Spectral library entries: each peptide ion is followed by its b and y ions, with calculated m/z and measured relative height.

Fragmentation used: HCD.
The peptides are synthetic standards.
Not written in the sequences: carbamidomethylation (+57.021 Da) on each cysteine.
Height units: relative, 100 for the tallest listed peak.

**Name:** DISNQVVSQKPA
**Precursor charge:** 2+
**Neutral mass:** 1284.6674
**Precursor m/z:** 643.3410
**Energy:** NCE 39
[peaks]
187.108	100 [y2]
229.118	32 [b2]
315.203	37 [y3]
316.150	7 [b3]
430.193	11 [b4]
443.261	10 [y4]
530.293	19 [y5]
558.252	13 [b5]
629.362	13 [y6]
657.320	5 [b6]
728.430	5 [y7]
//

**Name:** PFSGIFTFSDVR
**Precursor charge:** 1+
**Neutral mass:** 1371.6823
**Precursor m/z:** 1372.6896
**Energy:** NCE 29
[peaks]
175.119	10 [y1]
274.187	100 [y2]
389.214	1 [y3]
476.246	2 [y4]
502.266	4 [b5]
623.315	2 [y5]
649.334	4 [b6]
724.362	2 [y6]
750.382	3 [b7]
871.431	1 [y7]
897.451	2 [b8]
984.483	2 [b9]
1041.536	2 [y9]
1099.510	10 [b10]
1128.568	2 [y10]
1198.578	5 [b11]
//

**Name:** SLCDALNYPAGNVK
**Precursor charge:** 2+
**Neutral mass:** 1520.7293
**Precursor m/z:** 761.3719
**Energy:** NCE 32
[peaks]
147.113	5 [y1]
201.123	13 [b2]
246.181	5 [y2]
360.224	5 [y3]
361.154	7 [b3]
417.246	14 [y4]
476.181	7 [b4]
488.283	5 [y5]
547.218	9 [b5]
585.336	100 [y6]
660.302	3 [b6]
661.314	1 [y12++]
748.399	36 [y7]
774.345	1 [b7]
862.442	44 [y8]
937.408	3 [b8]
975.526	27 [y9]
1046.563	15 [y10]
1161.590	17 [y11]
1321.620	9 [y12]
//

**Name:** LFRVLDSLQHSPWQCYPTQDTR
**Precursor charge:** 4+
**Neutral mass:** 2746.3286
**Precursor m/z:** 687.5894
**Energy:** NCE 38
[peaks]
175.119	9 [y1]
261.160	2 [b2]
276.167	62 [y2]
359.180	11 [y6++]
372.724	1 [b6++]
391.194	3 [y3]
416.240	3 [b7++]
417.261	3 [b3]
432.907	2 [b11+++]
519.252	9 [y4]
527.284	1 [b13+++]
605.341	9 [b10++]
620.300	16 [y5]
623.314	2 [b15+++]
629.413	2 [b5]
648.857	25 [b11++]
697.383	14 [b12++]
717.353	100 [y6]
744.440	19 [b6]
790.423	15 [b13++]
831.472	7 [b7]
854.452	10 [b14++]
880.416	10 [y7]
944.556	6 [b8]
1040.447	7 [y8]
1064.525	1 [b17++]
1072.615	16 [b9]
1209.674	6 [b10]
1296.706	11 [b11]
//

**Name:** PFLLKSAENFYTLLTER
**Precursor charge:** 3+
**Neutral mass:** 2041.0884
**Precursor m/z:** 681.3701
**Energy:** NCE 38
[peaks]
175.119	35 [y1]
245.128	53 [b2]
304.162	6 [y2]
358.213	40 [b3]
405.209	26 [y3]
443.755	5 [b8++]
471.297	15 [b4]
500.777	6 [b9++]
518.293	54 [y4]
574.311	4 [b10++]
599.392	3 [b5]
631.377	48 [y5]
732.425	100 [y6]
757.461	3 [b7]
786.407	6 [y13++]
886.503	10 [b8]
895.488	55 [y7]
1000.546	9 [b9]
1042.557	13 [y8]
1147.615	4 [b10]
1156.600	8 [y9]
1285.642	4 [y10]
1356.679	5 [y11]
1443.711	14 [y12]
//

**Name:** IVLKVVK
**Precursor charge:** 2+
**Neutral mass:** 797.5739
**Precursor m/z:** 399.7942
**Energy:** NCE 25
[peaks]
147.113	8 [y1]
213.160	30 [b2]
246.181	6 [y2]
293.718	3 [y5++]
326.244	1 [b3]
343.252	14 [y6++]
345.250	9 [y3]
454.339	1 [b4]
473.345	11 [y4]
553.407	5 [b5]
586.429	100 [y5]
652.476	5 [b6]
685.497	41 [y6]
//

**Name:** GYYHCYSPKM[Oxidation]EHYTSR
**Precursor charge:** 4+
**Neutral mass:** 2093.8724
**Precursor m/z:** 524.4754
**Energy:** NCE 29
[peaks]
175.119	3 [y1]
221.092	13 [b2]
262.151	5 [y2]
263.635	5 [y4++]
332.164	6 [y5++]
363.199	22 [y3]
384.155	2 [b3]
388.854	11 [y9+++]
417.864	4 [y10+++]
466.174	2 [b7++]
470.203	5 [y7++]
472.219	2 [y11+++]
521.214	3 [b4]
525.562	20 [y12+++]
526.262	36 [y4]
534.251	8 [y8++]
571.249	86 [y13+++]
582.777	43 [y9++]
625.603	100 [y14+++]
663.321	5 [y5]
679.958	1 [y15+++]
681.245	3 [b5]
707.825	11 [y11++]
716.787	3 [b11++]
785.316	9 [b12++]
787.840	34 [y12++]
792.363	3 [y6]
844.308	4 [b6]
931.340	3 [b7]
939.399	2 [y7]
//

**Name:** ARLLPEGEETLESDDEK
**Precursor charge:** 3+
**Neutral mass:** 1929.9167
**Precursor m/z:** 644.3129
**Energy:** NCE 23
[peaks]
147.113	2 [y1]
228.146	1 [b2]
276.155	8 [y2]
276.187	2 [b5++]
340.708	2 [b6++]
341.230	1 [b3]
361.646	1 [y6++]
369.219	6 [b7++]
391.182	5 [y3]
418.188	10 [y7++]
433.740	17 [b8++]
454.314	45 [b4]
468.711	12 [y8++]
498.261	23 [b9++]
506.209	11 [y4]
533.233	5 [y9++]
548.785	42 [b10++]
551.366	1 [b5]
593.241	49 [y5]
605.327	13 [b11++]
626.265	2 [y11++]
669.849	19 [b12++]
680.409	21 [b6]
713.365	4 [b13++]
722.284	100 [y6]
737.430	12 [b7]
739.312	12 [y13++]
828.392	1 [b15++]
835.368	46 [y7]
866.473	29 [b8]
892.913	1 [b16++]
936.416	36 [y8]
995.516	23 [b9]
1065.458	13 [y9]
1096.563	18 [b10]
1194.501	1 [y10]
1209.647	3 [b11]
1251.522	1 [y11]
//